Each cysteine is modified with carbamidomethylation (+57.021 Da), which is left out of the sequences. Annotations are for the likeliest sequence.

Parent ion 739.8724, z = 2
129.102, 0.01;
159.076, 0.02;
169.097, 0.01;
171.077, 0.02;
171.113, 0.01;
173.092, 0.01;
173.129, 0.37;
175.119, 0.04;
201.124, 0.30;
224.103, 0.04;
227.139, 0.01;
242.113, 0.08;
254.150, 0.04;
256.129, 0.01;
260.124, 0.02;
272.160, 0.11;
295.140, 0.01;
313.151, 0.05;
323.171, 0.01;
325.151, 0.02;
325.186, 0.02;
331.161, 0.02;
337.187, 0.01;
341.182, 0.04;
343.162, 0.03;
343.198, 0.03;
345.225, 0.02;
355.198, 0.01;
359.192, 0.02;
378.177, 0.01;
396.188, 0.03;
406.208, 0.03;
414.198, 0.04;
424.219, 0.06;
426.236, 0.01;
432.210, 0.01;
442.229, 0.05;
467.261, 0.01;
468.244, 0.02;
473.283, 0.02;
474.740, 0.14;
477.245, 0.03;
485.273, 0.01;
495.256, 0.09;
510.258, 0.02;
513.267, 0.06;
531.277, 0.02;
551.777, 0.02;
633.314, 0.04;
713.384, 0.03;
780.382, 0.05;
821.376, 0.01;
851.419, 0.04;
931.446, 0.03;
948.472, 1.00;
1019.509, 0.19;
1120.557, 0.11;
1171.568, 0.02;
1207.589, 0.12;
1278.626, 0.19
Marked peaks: y1 +R = 175.119, y3 +GI = 345.225, y4 +Q = 473.283, y5 +C = 633.314, y6 +F = 780.382, y7 +A = 851.419, y8 +P = 948.472, y8^2+ = 474.740, y9 +A = 1019.509, y9^2+ = 510.258, y10 +T = 1120.557, y11 +S = 1207.589, y12 +A = 1278.626, b2 +TV = 201.124, b3 +A = 272.160, b4 +S = 359.192, b6 +TA = 531.277, y8-NH3 = 931.446, y10-H2O^2+ = 551.777, b3-H2O = 254.150, b4-H2O = 341.182, b5-H2O = 442.229, b6-H2O = 513.267, a2 = 173.129, AS internal = 159.076, AP internal = 169.097, VA internal = 171.113, TA internal = 173.092, AST-H2O internal = 242.113, AST internal = 260.124, ASTA internal = 331.161
Putative IDs:
1) TVASTAPAFCQGIR - almost certain, 99%
Elemental formula: C63H103N19O20S; Calculated mass: 1477.7347 Da; Bonds covered: 11 of 13; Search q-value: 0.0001; Protein: Sll0529 protein (sll0529, Q55517); Protein positions: 2-15

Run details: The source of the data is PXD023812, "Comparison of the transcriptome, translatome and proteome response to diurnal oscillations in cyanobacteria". The sample was obtained from Synechocystis sp. PCC 6803 substr. GT-I. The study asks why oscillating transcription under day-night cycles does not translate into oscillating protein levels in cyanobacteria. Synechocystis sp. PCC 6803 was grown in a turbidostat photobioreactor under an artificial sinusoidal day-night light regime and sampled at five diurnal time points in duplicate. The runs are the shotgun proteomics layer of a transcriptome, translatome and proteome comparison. Sample details: strain: PCC 6803 substrain GT-I; material: cells; medium: BG-11; setting: turbidostat photobioreactor, artificial day-night light regime, 7% CO2. Cleaved with trypsin. Fragmentation by HCD; spectra measured on Q Exactive HF.